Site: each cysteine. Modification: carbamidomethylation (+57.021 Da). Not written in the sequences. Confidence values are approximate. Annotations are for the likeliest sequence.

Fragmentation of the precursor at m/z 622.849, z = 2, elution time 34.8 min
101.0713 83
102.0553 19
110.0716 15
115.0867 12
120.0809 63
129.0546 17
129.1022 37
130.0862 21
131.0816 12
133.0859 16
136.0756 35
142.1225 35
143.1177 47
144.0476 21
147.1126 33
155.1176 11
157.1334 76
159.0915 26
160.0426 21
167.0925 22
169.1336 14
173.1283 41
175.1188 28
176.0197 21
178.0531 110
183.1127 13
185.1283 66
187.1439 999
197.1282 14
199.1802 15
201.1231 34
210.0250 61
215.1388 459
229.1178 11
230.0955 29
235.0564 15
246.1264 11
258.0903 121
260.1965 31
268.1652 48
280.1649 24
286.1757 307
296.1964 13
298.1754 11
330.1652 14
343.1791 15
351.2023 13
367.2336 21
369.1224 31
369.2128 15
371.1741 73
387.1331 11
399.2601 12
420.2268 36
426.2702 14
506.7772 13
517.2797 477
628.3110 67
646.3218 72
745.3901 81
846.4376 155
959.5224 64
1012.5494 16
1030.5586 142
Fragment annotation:
ion	m/z
y1	147.11
y2	260.20
y3	420.23
y4	517.28
y5	646.32
y6	745.39
y7	846.44
y8	959.52
y9	1030.56
b2	215.14
b3	286.18
b4	399.26
y1-18	129.10
y1-17	130.09
y5-18	628.31
y9-18	1012.55
y9-18^2	506.78
b2-18	197.13
b3-18	268.17
a2	187.14
int IA-28	157.13
int TV-28	173.13
int TV-18	183.11
int IA	185.13
int TV	201.12
int VE	229.12
int PC-28	230.10
int PC	258.09
int TVE	330.17
int EPC-18	369.12
int PCI	371.17
int EPC	387.13
imm(E)	102.06
Interpretation: TIALTVEPCIK (99%)
Modified residues: only the fixed ones | Elemental formula: C55H97N13O17S | Explained intensity: 81% | Bond coverage: 9 of 10 | Order not shown by the fragments: T1-I2

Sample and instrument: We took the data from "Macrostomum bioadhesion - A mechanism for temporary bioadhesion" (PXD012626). The specimen is from Macrostomum lignano. Conditions of this sample: strain: DV1; material: adhesive footprints. Protease: trypsin. The fragmentation method was HCD, and the measurements were made on Q Exactive.